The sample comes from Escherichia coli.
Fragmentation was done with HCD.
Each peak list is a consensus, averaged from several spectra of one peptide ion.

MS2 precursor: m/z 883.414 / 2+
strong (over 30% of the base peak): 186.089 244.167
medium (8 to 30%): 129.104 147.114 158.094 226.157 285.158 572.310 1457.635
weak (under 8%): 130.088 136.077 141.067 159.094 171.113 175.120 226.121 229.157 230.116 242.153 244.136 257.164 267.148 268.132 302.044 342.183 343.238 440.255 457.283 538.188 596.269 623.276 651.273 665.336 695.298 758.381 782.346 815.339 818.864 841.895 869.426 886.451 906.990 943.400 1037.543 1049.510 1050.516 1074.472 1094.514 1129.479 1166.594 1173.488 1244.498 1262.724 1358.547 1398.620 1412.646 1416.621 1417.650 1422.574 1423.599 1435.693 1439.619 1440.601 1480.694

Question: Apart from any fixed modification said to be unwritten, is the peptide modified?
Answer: Yes. The peptide carries the following: methylthio (MMTS) blocking on D6.

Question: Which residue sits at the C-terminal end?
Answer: Lysine (K)

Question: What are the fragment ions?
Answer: 147.114 y1+, 244.167 y2+, 343.238 y3+, 457.283 y4+, 572.310 y5+, 886.451 y7+, 1049.510 y8+, 186.089 b2+, 285.158 b3+, 342.183 b4+, 1423.599 b12+, 129.104 y1-H2O+, 130.088 y1-NH3+, 226.157 y2-H2O+, 440.255 y4-NH3+, 869.426 y7-NH3+, 267.148 b3-H2O+, 268.132 b3-NH3+, 158.094 a2+, 257.164 a3+, 171.113 int. AV, 136.077 imm Y, 159.094 imm W, 1050.516 y8+ isotope

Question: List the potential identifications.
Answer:
  NAVGTD(+45.99)LYQWDNVPK (99%)